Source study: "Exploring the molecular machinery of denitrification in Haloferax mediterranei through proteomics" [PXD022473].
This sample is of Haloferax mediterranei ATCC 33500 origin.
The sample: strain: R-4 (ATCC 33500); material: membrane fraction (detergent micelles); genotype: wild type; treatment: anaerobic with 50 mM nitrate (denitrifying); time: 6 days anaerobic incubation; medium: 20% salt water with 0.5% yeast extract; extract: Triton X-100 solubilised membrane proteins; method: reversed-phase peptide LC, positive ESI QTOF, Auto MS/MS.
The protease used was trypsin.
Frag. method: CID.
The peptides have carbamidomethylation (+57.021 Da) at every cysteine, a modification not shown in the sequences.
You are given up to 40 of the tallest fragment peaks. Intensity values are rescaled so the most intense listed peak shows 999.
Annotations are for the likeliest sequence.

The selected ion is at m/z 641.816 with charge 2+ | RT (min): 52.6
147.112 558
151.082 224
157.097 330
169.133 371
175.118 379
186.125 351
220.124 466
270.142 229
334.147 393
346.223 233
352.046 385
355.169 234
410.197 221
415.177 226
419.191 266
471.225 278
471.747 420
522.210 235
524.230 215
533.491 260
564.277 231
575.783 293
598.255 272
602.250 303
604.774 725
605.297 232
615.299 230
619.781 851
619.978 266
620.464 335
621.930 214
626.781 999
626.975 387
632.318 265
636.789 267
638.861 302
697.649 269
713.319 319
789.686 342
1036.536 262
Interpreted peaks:
ion	m/z
y1	147.112
b3-CH4SO	270.142
b3	334.147
y6-NH3	615.299
y6	632.318
y10	1036.536
What it could be:
1) M[Oxidation]VSGFLSPSVDK - 0.90
Molecular formula: C56H91N13O19S | Calculated mass: 1281.6275 Da | Intensity explained: 14% | Protein: Nucleotide pyrophosphatase (HFX_2137, I3R6G6) | Protein positions: 132-143 | Precursor neutral mass: 1281.617 Da | Residues whose order the peaks leave open: M1-V2, G4-L6, S7-D11